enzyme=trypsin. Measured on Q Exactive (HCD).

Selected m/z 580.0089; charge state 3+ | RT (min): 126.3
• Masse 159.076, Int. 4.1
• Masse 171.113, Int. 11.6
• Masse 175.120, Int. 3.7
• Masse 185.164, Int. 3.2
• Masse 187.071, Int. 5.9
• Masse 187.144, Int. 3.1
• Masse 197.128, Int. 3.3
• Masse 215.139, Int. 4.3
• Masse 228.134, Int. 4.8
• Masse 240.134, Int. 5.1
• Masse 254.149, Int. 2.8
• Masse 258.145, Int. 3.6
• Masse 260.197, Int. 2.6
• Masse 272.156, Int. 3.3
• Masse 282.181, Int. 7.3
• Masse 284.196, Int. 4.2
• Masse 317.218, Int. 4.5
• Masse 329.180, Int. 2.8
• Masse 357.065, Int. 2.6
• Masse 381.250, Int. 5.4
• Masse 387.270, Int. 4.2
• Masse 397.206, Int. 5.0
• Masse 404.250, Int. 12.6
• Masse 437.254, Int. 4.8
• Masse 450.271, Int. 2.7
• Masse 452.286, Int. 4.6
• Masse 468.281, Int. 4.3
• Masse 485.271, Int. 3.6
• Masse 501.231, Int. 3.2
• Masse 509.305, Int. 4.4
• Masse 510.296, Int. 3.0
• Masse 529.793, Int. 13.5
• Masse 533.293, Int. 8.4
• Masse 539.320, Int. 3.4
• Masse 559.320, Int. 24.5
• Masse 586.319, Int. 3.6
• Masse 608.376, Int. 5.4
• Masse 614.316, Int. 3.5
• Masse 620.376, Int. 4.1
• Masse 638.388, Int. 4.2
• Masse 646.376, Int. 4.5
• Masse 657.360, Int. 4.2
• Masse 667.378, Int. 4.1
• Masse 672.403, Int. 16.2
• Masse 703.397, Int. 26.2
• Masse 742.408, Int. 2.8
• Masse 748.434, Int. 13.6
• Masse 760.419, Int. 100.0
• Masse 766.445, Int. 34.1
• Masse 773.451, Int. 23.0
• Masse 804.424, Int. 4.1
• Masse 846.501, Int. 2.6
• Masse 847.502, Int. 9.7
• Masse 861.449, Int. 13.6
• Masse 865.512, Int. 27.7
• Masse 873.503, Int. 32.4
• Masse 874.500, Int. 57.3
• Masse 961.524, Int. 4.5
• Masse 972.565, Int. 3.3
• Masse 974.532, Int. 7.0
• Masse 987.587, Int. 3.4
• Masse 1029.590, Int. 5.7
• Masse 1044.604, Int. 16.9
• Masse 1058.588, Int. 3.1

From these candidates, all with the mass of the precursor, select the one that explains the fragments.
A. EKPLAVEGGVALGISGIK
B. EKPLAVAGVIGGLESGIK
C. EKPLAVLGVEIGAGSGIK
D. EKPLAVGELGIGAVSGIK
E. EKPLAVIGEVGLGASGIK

EKPLAVAGVIGGLESGIK, option B.

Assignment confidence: high
Peak annotations: 228.134 -> internal VAG; 240.134 -> b2-H2O; 258.145 -> b2; 260.197 -> y2; 282.181 -> internal PLA; 317.218 -> y3; 381.250 -> internal PLAV; 404.250 -> y4; 437.254 -> y9 2+; 450.271 -> b4-H2O; 452.286 -> internal PLAVA; 468.281 -> b4; 509.305 -> b11-H2O 2+; 533.293 -> y5; 539.320 -> b5; 620.376 -> b6-H2O; 638.388 -> b6; 646.376 -> y6; 703.397 -> y7; 742.408 -> y8-H2O; 748.434 -> b8-H2O; 760.419 -> y8; 766.445 -> b8; 847.502 -> b9-H2O; 865.512 -> b9; 873.503 -> y9; 972.565 -> y10; 1029.590 -> y11
Further peaks fit a co-eluting peptide: IGITTIGDLVR, 2+, precursor 579.35. Ions: 171.113 -> b2; 175.120 -> y1; 284.196 -> b3; 387.270 -> y3; 559.320 -> y5; 672.403 -> y6; 773.451 -> y7; 874.500 -> y8; 987.587 -> y9; 1044.604 -> y10